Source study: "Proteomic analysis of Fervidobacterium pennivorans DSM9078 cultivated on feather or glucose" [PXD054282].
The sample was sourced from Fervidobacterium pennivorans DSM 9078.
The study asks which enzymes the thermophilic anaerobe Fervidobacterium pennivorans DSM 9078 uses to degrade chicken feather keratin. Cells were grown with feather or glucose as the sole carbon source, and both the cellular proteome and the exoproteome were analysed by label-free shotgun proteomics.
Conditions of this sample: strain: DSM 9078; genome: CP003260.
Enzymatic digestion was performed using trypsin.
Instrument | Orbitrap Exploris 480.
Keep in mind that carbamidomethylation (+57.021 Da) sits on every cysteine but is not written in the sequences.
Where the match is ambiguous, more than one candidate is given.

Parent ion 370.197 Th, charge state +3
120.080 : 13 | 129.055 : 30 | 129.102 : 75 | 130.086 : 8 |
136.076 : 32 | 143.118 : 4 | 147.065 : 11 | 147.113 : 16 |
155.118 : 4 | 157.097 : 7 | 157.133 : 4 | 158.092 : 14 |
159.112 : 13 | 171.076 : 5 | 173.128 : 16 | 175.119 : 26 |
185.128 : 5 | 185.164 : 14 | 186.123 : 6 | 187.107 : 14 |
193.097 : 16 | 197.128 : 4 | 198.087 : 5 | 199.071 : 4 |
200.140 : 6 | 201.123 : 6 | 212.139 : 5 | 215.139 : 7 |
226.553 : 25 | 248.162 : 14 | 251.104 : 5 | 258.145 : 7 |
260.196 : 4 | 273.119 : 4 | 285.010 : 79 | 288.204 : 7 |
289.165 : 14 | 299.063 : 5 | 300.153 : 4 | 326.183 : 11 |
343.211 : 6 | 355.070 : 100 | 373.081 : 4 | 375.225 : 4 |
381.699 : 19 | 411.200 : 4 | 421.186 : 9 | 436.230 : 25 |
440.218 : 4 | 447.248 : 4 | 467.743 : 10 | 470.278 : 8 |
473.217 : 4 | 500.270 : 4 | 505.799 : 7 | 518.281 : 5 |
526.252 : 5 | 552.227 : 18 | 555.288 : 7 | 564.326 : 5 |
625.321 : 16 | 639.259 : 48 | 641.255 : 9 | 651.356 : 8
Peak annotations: 175.12 -> y1, 289.17 -> y2, 436.23 -> y3, 564.33 -> y4, 651.36 -> y5, 326.18 -> y5 2+, 447.25 -> y7 2+, 467.74 -> b8 2+, 158.09 -> y1-NH3, 381.70 -> y6-H2O 2+, 198.09 -> b2-H2O, 199.07 -> b2-NH3, 440.22 -> b4-H2O, 120.08 -> imm F
Call: QSLESKFNR, probability 99%
Molecular formula: C47H77N15O16 | Calculated monoisotopic mass: 1107.5673 Da | Cleavages seen: 6 of 8 | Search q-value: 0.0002 | From protein: Small ribosomal subunit protein uS3 (rpsC, H9UD91) | Position in protein: 89-97 | Neutral mass: 1107.569 Da